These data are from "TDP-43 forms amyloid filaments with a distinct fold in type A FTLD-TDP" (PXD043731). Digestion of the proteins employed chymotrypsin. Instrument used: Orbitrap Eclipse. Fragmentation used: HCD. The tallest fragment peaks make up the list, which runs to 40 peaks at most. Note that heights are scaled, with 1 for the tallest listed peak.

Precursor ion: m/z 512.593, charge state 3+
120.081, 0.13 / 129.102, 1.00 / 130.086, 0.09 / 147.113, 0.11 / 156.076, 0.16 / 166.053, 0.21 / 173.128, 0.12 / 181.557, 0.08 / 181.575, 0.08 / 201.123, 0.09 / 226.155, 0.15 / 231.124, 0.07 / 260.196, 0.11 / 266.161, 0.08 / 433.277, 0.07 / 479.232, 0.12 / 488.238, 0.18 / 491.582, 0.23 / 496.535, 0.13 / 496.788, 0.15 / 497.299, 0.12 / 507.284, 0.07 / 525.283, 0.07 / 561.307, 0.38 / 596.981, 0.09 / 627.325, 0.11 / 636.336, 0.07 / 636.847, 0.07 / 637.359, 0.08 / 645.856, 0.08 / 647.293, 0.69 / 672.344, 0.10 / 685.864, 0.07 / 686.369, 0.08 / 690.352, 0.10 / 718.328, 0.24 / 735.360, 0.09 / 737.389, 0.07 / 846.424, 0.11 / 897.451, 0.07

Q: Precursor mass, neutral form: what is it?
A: From (m/z − 1.00728) × 3 we get 1534.757 Da.

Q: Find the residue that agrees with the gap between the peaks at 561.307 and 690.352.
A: The difference is 129.045, which corresponds to glutamate (E), residue mass 129.043.

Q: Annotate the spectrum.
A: b(5) 647.293; y(5) 561.307; b(6) 718.328; y(1) 166.053; b(8)²⁺ 488.238; int PK 226.155; immonium F 120.081; b(8)-H2O²⁺ 479.232; b(7) 846.424; b(11)-H2O²⁺ 627.325; y(6) 690.352; y(6)-H2O 672.344; y(2)-CH4SO 201.123; b(12)²⁺ isotope 686.369; b(12)²⁺ 685.864; b(11)²⁺ 636.336

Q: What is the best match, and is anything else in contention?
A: FNRNDAKEPKAVM[+15.9949]
Chance of being right: 99%

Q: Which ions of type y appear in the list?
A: y1, y5 and y6.